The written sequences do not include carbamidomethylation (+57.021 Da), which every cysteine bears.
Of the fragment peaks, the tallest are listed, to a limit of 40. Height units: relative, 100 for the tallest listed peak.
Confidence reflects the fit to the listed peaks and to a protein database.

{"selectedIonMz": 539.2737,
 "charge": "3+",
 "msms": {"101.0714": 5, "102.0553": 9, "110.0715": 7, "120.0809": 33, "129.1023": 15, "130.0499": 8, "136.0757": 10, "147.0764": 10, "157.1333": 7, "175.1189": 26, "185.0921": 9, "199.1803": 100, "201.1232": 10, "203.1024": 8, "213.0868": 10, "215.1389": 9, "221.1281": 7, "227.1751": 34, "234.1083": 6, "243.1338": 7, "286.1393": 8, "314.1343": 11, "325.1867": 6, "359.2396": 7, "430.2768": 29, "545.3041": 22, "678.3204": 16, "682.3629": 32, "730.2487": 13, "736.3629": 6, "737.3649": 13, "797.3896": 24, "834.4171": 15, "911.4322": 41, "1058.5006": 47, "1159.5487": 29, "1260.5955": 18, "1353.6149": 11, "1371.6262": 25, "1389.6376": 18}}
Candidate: LLETTFNDHDAALR
Confidence: 99%
Alternative assignments: none
Molecular formula: C70H110N20O24
Monoisotopic mass: 1614.8002 Da
Intensity explained: 74%
Backbone bonds with an ion: 11 of 13
Measured neutral mass: 1614.799 Da
Matched peaks:
102.0553: immonium E
110.0715: immonium H
120.0809: immonium F
175.1189: y1
185.0921: int TT-H2O
199.1803: a2
203.1024: int TT
215.1389: int LE-CO
227.1751: b2
243.1338: int LE
359.2396: y3
430.2768: y4
545.3041: y5
682.3629: y6
797.3896: y7
911.4322: y8
1058.5006: y9
1159.5487: y10
1260.5955: y11
1371.6262: y12-H2O
1389.6376: y12

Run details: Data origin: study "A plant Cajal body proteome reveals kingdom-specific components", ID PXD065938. Sample species: Nicotiana benthamiana. Experimental condition: material: leaf; extract: streptavidin-enriched biotinylated proteins; treatment: biotin labelling; method: Q Exactive HF, top7; pooled peak list. Proteolysis was carried out with trypsin. Fragment m/z values are singly charged equivalents where a charge could be assigned, and as recorded otherwise.